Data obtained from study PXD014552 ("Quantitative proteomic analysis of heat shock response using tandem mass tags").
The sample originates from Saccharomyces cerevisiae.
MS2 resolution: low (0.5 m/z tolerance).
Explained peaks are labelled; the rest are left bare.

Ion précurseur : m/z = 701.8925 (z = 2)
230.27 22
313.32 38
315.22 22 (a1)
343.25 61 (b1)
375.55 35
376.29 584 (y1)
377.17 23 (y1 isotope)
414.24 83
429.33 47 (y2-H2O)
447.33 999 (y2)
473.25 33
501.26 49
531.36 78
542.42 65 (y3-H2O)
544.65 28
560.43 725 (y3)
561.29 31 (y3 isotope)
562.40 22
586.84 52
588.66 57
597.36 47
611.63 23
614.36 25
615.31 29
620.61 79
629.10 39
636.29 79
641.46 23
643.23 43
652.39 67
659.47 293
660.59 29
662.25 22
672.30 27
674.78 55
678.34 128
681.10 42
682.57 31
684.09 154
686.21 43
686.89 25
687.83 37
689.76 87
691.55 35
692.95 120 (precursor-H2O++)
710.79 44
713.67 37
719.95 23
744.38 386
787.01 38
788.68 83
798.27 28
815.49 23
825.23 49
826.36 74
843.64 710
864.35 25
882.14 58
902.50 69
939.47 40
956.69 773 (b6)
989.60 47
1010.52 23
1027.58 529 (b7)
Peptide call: (+229.16)-IT(+79.97)DFGLAK(+229.16) [40%]; (+229.16)-YALS(+79.97)VSPK(+229.16) [20%]; other [40%]
Another sequence also explains some of the peaks.
Precursor neutral mass: 1401.770 Da